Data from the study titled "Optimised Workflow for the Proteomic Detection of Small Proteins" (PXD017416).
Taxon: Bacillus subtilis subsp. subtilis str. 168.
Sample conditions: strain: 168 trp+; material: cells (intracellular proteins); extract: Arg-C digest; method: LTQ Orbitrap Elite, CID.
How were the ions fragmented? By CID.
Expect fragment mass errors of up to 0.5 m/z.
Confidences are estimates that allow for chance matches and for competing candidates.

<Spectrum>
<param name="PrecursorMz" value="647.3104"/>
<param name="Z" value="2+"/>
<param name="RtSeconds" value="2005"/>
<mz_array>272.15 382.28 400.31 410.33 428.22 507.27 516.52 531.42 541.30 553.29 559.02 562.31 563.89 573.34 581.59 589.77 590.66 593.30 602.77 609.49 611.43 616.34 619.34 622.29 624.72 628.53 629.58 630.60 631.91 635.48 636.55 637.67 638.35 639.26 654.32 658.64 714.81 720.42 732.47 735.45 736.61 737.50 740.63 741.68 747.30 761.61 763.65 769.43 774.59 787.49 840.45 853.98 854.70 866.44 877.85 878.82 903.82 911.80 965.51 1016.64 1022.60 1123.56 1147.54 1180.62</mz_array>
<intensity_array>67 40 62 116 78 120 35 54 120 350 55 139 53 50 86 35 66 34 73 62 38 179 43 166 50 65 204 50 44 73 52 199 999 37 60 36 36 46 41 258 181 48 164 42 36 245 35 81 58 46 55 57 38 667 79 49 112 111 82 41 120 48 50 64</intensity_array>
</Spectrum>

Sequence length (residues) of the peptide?
12 residues.

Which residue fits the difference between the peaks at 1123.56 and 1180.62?
The interval measures 57.06 and matches glycine (G), residue mass 57.02.

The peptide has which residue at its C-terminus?
Lysine, written K.

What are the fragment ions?
507.27 -> y(4), 622.29 -> y(5) +D, 735.45 -> y(6) +L, 866.44 -> y(7) +M, 965.51 -> y(8) +V, 1022.60 -> y(9) +G, 1123.56 -> y(10) +T, 562.31 -> y(10)^2, 1180.62 -> y(11) +G, 272.15 -> b(3) +IGT, 428.22 -> b(5) +GV, 787.49 -> b(8) +MLD, 1147.54 -> b(11) +NMD, 553.29 -> y(10)-H2O^2, 410.33 -> b(5)-H2O, 541.30 -> b(6)-H2O, 654.32 -> b(7)-H2O, 769.43 -> b(8)-H2O, 400.31 -> a(5), 638.35 -> prec-H2O^2

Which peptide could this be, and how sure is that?
IGTGVMLDNMDK (high)

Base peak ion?
mz=638.35; ion=prec-H2O^2; description=the whole peptide after loss of water

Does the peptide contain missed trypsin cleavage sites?
Zero.

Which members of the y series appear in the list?
y4, y5, y6, y7, y8, y9, y10 and y11.

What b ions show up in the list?
b3, b5, b8 and b11.